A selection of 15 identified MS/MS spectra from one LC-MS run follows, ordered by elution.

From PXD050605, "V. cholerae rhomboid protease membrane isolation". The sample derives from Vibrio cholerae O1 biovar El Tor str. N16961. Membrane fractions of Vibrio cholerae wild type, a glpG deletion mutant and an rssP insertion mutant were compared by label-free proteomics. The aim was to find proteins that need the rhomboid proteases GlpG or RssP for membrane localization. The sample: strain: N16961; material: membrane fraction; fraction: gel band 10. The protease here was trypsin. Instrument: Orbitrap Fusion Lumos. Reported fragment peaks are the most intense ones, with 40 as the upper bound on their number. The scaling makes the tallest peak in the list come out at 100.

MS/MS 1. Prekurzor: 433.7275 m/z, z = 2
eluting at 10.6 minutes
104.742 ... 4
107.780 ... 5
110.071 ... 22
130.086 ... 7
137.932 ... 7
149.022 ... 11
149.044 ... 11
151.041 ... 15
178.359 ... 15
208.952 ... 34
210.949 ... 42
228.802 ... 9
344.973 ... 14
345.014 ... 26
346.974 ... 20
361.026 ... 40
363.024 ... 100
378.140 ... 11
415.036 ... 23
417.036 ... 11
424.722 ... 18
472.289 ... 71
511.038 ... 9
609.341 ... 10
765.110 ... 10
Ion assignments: y4 472.289; y5 +H 609.341; b3-NH3 378.140; p-H2O++ 424.722; immonium H 110.071
Proposed peptide: QEHPISR
P(correct): 90%
Calculated mass: 865.4406 Da | Protein's organism: Vibrio cholerae

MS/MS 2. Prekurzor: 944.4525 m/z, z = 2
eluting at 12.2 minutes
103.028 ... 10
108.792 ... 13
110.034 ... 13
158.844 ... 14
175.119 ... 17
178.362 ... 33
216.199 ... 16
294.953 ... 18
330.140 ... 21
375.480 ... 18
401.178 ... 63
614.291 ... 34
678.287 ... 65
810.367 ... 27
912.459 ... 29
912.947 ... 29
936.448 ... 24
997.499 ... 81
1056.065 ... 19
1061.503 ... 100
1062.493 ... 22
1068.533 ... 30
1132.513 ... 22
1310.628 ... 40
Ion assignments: y1 +R 175.119; y6 678.287; y10 1061.503; b3 +SNQ 330.140; b4 +A 401.178; y6-CH4SO 614.291; y10-CH4SO 997.499; b8-NH3 810.367; p-CH4SO++ 912.459
Proposed peptide: SNQAINQAPSAKPSGM(ox)DR
P(correct): 90%
Calculated mass: 1886.8905 Da | Protein's organism: Vibrio cholerae

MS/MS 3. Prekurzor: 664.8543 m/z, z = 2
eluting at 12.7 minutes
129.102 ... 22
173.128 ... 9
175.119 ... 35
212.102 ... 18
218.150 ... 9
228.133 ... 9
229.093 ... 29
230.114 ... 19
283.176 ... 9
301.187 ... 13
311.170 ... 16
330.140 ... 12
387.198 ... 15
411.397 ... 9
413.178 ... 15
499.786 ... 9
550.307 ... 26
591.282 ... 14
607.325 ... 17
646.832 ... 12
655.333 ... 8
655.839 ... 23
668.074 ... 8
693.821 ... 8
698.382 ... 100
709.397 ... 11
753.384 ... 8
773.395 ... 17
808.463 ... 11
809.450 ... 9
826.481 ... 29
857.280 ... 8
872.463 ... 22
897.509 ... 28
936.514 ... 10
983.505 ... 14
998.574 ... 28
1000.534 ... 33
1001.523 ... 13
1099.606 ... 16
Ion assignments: y1 +R 175.119; y3 +PD 387.198; y6 +PTL 698.382; y7 +K 826.481; y8 +A 897.509; y9 +T 998.574; y9++ 499.786; y10 +T 1099.606; y10++ 550.307; y11++ +N 607.325; b2 +NN 229.093; b3 +T 330.140; y7-H2O 808.463; y7-NH3 809.450; b4-H2O 413.178; p-NH3++ 655.839; int TAK-H2O 283.176; int TAK 301.187
Proposed peptide: NNTTAKPTLPDR picked at isotope +1
P(correct): 90%
Calculated mass: 1326.6892 Da

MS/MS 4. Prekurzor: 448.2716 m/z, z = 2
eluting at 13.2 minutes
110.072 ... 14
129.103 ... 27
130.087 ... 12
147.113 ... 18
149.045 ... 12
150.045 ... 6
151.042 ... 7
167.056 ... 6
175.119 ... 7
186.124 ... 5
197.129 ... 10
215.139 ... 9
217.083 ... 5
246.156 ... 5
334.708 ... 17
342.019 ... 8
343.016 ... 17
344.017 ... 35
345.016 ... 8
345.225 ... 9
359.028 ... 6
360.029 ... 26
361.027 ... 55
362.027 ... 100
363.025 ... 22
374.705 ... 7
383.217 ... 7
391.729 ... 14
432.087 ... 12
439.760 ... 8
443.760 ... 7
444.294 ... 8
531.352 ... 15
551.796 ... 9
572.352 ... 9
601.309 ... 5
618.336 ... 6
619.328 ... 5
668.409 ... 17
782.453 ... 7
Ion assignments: y1 +K 147.113; y5 531.352; y6 +H 668.409; y6++ 334.708; y7 +N 782.453; y7++ 391.729; y1-H2O 129.103; y1-NH3 130.087; y7-NH3++ 383.217; b6-H2O 618.336; p-NH3++ 439.760; immonium H 110.072
Proposed peptide: INHGITLK
P(correct): 99%
Calculated mass: 894.5287 Da | Protein's organism: Vibrio cholerae

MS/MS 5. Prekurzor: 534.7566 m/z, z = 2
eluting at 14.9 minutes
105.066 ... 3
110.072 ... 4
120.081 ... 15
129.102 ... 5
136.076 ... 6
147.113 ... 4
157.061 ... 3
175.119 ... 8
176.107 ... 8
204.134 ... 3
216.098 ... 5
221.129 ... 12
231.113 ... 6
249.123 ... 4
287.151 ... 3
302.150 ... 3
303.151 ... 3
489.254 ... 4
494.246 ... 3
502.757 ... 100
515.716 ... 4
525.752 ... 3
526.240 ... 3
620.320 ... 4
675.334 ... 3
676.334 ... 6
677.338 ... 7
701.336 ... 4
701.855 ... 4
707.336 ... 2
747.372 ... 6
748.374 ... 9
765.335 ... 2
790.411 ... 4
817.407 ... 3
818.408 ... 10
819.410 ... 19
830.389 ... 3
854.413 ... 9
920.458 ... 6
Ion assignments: y1 +R 175.119; y3 +WQ 489.254; y5 +M(ox)E 765.335; y5-CH4SO 701.336; b2-NH3 287.151; b6-CH4SO 830.389; p-CH4SO++ 502.757; p-H2O++ 525.752; p-NH3++ 526.240; immonium F 120.081
Proposed peptide: FRM(ox)EWQR
P(correct): 90%
Calculated mass: 1067.4971 Da | Protein's organism: Vibrio cholerae

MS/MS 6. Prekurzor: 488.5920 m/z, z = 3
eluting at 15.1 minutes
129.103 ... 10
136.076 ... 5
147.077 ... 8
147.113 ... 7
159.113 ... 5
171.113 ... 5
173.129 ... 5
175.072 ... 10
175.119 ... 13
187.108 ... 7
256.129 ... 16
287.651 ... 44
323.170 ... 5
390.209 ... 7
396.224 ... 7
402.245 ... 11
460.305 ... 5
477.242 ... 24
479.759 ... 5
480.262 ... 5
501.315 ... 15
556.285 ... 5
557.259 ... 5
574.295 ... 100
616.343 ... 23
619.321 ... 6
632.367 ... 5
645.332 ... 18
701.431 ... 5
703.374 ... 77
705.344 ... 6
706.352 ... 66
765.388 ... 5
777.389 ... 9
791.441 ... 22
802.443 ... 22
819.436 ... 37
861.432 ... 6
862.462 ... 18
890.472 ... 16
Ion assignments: y1 +R 175.119; y3 +SQ 390.209; y4 +S 477.242; y5 +P 574.295; y5++ 287.651; y6 +A 645.332; y6++ 323.170; b6 706.352; b7 +I 819.436; b8 +A 890.472; y5-H2O 556.285; a7 791.441; int LG 171.113; int APS 256.129; immonium Y 136.076
Proposed peptide: YRESLGIAPSSQR
P(correct): 99%
Calculated mass: 1462.7528 Da | Protein's organism: Vibrio cholerae
Further peaks fit a co-eluting peptide: SSVSDVINR (2+), giving b2 175.072; y3 402.245; y4 501.315; y5 616.343; y6 703.374; y7 802.443

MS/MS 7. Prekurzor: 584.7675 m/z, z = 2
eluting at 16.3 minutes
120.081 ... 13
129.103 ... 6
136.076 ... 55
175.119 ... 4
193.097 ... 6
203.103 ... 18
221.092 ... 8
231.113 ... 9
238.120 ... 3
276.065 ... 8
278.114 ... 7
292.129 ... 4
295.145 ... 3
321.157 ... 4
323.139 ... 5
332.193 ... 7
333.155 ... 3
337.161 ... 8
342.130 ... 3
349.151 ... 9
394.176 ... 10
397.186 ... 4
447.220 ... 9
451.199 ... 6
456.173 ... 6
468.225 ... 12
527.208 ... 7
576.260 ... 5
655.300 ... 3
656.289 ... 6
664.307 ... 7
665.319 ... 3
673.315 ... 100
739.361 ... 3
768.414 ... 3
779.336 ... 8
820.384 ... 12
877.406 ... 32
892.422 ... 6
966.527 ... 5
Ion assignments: y3 +NAK 332.193; y4 +D 447.220; y5 +E 576.260; y6 +P 673.315; y6++ 337.161; y7 +F 820.384; y8 +G 877.406; b3 +AGY 292.129; b4 +G 349.151; y1-H2O 129.103; y6-H2O 655.300; y6-NH3 656.289; a4 321.157; int GY-CO 193.097; int GY 221.092; int GYG 278.114; int PED 342.130; int PEDN 456.173; int PEDNA 527.208; immonium F 120.081; immonium Y 136.076
Proposed peptide: AGYGFPEDNAK
P(correct): 99%
Calculated mass: 1167.5197 Da | Protein's organism: Vibrio cholerae

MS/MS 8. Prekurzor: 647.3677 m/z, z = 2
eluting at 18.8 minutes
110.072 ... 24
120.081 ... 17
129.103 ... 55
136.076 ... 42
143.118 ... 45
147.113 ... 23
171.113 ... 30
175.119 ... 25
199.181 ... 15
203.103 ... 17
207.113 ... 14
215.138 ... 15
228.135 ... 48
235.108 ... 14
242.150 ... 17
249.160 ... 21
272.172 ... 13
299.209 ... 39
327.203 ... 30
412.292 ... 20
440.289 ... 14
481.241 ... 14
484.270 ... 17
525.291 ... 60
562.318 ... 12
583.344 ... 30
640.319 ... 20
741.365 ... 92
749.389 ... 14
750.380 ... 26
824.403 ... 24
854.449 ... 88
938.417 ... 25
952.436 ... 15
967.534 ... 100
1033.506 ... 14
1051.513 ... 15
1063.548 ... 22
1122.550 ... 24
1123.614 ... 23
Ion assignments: y1 +R 175.119; y4 +HNV 525.291; y5 +D 640.319; y6 +T 741.365; y7 +I 854.449; y8 +L 967.534; y8++ 484.270; y10 +GV 1123.614; y10++ 562.318; b2 +GL 171.113; b3 +G 228.135; b4 +V 327.203; b5 +L 440.289; a2 143.118; a4 299.209; a5 412.292; int IT 215.138; immonium H 110.072
Proposed peptide: GLGVLITDHNVR
P(correct): 99%
Calculated mass: 1292.7201 Da | Protein's organism: Vibrio cholerae

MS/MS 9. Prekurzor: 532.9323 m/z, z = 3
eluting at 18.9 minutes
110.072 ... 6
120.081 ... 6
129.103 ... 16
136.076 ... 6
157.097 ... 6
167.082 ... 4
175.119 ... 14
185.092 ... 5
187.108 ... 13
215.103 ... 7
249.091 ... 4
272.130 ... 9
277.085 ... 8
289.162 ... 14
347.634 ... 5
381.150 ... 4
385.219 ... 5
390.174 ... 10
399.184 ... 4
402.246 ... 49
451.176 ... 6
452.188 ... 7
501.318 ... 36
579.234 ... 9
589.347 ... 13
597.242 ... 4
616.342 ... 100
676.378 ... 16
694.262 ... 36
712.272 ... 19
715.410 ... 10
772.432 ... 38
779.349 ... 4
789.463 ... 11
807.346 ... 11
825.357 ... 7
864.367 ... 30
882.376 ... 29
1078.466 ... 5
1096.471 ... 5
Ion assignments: y1 +R 175.119; y2 +N 289.162; y3 +L 402.246; y4 +V 501.318; y5 +D 616.342; y6 +V 715.410; y7 +G 772.432; b5 597.242; b6 +D 712.272; b7 +I 825.357; b8 +G 882.376; b10 +VD 1096.471; y3-NH3 385.219; b4-H2O 451.176; b5-H2O 579.234; b6-H2O 694.262; b6-H2O++ 347.634; b7-H2O 807.346; b8-H2O 864.367; b10-H2O 1078.466; int GV-CO 129.103; int GV 157.097; int VD-CO 187.108; int VD 215.103; int HQD 381.150; int AHQD 452.188; immonium H 110.072
Proposed peptide: EMAHQDIGVDVLNR
P(correct): 99%
Calculated mass: 1595.7726 Da | Protein's organism: Vibrio cholerae

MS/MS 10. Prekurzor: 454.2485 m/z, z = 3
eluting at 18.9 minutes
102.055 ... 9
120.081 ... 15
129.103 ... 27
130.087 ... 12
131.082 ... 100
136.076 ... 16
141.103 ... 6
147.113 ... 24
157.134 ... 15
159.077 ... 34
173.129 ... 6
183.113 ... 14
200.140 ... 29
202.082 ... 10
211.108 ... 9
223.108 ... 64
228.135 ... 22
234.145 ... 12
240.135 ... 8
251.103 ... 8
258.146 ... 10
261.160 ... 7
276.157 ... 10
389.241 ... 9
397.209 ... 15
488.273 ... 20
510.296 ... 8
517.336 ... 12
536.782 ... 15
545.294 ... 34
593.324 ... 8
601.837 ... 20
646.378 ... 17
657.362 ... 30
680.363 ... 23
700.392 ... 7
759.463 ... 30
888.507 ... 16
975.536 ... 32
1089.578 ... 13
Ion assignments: y1 +K 147.113; y2 +E 276.157; y3 +I 389.241; y4 +K 517.336; y5 +E 646.378; y6 +L 759.463; y7 +E 888.507; y8 +S 975.536; y8++ 488.273; y9 +N 1089.578; y9++ 545.294; y10++ +L 601.837; b2 +SA 159.077; y1-H2O 129.103; y1-NH3 130.087; y2-H2O 258.146; y9-NH3++ 536.782; y10-NH3++ 593.324; a2 131.082; int LN-CO 200.140; int NS 202.082; int LN 228.135; immonium E 102.055
Proposed peptide: SALNSELEKIEK
P(correct): 99%
Calculated mass: 1359.7246 Da | Protein's organism: Vibrio cholerae

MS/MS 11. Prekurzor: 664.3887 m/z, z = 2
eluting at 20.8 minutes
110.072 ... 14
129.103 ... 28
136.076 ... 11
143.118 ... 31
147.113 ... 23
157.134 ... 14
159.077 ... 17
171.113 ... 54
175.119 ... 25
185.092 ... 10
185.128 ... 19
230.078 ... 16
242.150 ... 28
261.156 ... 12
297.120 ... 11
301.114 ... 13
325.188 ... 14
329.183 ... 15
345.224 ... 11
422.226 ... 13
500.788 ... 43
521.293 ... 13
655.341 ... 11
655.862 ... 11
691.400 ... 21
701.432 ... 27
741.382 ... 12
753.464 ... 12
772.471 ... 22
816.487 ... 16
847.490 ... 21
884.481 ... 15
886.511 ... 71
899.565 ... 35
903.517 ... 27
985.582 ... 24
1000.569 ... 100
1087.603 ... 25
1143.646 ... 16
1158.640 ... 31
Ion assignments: y1 +R 175.119; y6 701.432; y7 +A 772.471; y8 +N 886.511; y9 +V 985.582; y11 +SA 1143.646; b2 +LA 185.128; b4-H2O 325.188; a2 157.134; int ASAV 329.183
Proposed peptide: LASAVNASIVNLR
P(correct): 99%
Calculated mass: 1326.7619 Da | Protein's organism: Vibrio cholerae

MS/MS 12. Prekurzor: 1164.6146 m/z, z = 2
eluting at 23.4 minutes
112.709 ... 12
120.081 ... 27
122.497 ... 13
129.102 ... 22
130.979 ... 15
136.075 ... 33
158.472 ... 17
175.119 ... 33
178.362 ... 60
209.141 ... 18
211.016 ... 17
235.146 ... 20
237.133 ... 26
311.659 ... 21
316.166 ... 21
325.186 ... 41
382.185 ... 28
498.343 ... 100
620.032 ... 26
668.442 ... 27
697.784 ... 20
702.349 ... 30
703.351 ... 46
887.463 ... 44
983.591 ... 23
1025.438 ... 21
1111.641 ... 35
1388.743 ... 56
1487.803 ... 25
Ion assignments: y1 +R 175.119; y4 +PLI 498.343; y6 +GI 668.442; y9 +SVE 983.591; y10 +Q 1111.641; y12 +YN 1388.743; y13 +V 1487.803; immonium F 120.081; immonium Y 136.075
Proposed peptide: FTGLYTSAVYNQSVEGIPLIR
P(correct): 90%
Calculated mass: 2327.2161 Da | Protein's organism: Vibrio cholerae

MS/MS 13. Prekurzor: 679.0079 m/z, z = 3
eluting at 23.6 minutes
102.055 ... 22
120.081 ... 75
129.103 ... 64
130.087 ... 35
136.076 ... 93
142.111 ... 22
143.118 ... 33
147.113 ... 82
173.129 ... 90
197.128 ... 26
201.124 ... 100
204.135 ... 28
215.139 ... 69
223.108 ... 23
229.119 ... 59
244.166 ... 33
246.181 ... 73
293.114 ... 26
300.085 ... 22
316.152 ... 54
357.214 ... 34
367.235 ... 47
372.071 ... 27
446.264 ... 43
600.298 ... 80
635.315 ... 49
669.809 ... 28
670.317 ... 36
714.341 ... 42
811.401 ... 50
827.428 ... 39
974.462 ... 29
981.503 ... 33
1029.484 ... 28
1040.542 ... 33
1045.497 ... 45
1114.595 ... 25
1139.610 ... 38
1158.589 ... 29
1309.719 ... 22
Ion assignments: y1 +K 147.113; y2 +P 244.166; y6 600.298; y7 +N 714.341; y8 +L 827.428; y9 +M(ox) 974.462; y10 +A 1045.497; y11 +I 1158.589; b2 +VE 229.119; b3 +S 316.152; y1-H2O 129.103; y1-NH3 130.087; y10-CH4SO 981.503; a2 201.124; immonium E 102.055; immonium F 120.081
Proposed peptide: VESSLDFVIAM(ox)LNPDGSPK
P(correct): 99%
Calculated mass: 2033.9980 Da | Protein's organism: Vibrio cholerae
Further peaks fit a co-eluting peptide: ELGILTVAVVTKPFSFEGK (3+), giving y2 204.135; y7 811.401; y9 1040.542; y10 1139.610; y12 1309.719

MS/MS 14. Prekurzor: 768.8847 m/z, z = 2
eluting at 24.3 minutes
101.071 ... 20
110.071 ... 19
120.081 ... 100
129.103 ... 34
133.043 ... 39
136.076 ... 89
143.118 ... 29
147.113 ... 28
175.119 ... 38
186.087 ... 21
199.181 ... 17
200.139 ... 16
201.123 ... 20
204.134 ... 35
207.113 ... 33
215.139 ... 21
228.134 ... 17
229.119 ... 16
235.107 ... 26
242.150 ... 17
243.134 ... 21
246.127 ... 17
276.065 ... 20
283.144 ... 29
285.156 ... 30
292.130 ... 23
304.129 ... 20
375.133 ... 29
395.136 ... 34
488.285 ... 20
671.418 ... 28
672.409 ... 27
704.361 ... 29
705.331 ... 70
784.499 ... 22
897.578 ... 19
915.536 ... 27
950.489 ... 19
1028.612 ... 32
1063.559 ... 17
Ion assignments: y1 +K 147.113; y8 950.489; y9 +I 1063.559; b2 +C(cam)D 276.065; b3 +V 375.133; y1-H2O 129.103; a1 133.043; immonium F 120.081
Proposed peptide: C(cam)DVVIEAVFEDLK
P(correct): 90%
Calculated mass: 1535.7541 Da | Protein's organism: Vibrio cholerae

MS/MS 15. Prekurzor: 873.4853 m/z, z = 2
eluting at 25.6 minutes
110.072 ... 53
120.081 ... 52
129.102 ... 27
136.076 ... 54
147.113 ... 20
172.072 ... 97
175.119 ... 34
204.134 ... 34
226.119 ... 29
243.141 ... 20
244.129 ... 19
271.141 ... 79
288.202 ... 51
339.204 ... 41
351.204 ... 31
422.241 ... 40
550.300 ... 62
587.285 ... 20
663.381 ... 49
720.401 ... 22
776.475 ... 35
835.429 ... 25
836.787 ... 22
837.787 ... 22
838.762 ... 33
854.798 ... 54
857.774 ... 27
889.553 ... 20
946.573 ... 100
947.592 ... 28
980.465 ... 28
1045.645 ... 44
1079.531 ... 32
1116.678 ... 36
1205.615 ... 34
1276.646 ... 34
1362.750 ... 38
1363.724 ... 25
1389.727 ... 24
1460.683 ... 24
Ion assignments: y1 +K 147.113; y2 +G 204.134; y3 +F 351.204; y4 +A 422.241; y6 +GA 550.300; y7 +I 663.381; y8 +I 776.475; y9 +I 889.553; y10 +G 946.573; y11 +V 1045.645; y12 +A 1116.678; y14 +DM 1362.750; b2 +GN 172.072; b3 +V 271.141; y1-H2O 129.102; immonium F 120.081
Proposed peptide: GNVIDMAVGIIIGAAFGK
P(correct): 99%
Calculated mass: 1744.9546 Da | Protein's organism: Vibrio cholerae